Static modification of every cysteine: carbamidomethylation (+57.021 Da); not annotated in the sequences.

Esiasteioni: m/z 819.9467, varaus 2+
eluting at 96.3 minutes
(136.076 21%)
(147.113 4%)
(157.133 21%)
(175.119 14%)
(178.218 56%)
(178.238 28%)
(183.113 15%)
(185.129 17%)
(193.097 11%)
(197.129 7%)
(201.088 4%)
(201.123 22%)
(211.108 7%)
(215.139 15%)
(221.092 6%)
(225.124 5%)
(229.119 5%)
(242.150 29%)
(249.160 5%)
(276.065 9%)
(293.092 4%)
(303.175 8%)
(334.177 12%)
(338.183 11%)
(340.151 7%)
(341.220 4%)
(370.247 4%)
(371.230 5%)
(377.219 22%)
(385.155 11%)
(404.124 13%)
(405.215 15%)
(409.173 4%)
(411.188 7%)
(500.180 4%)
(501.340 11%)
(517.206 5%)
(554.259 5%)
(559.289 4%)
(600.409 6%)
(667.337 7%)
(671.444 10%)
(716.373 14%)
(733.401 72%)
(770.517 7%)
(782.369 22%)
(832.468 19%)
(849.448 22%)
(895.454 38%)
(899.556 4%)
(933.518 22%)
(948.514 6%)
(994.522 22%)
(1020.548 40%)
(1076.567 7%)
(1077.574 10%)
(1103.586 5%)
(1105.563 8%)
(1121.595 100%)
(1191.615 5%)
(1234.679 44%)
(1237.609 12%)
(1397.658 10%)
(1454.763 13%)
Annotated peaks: 175.119 -> y1 +R, 303.175 -> y2 +Q, 733.401 -> y6, 832.468 -> y7 +V, 933.518 -> y8 +T, 1020.548 -> y9 +S, 1121.595 -> y10 +T, 1234.679 -> y11 +I, 1454.763 -> y13 +GY, 185.129 -> b2 +AI, 242.150 -> b3 +G, 405.215 -> b4 +Y, 716.373 -> y6-NH3, 1103.586 -> y10-H2O, 157.133 -> a2, 377.219 -> a4, 183.113 -> internal-TV-H2O, 193.097 -> internal-GY-CO, 197.129 -> internal-VP, 201.123 -> internal-TV, 215.139 -> internal-IT, 221.092 -> internal-GY, 334.177 -> internal-IGY, 559.289 -> internal-PFSVQ, 136.076 -> imm Y
Proposed peptides: {"AIGYITSTVPFSVQR": "99%"}
Calculated monoisotopic mass: 1637.8777 Da | Error: +0.7 ppm | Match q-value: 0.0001 | Order taken from the database: A1-I2, P10-V13

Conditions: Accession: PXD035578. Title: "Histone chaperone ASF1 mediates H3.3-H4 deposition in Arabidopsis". Taxonomy: Arabidopsis thaliana. Sample conditions: strain: Col-0; method: IP-MS, 140 min gradient, Orbitrap. Digestion was done with trypsin. Ions fragmented via HCD.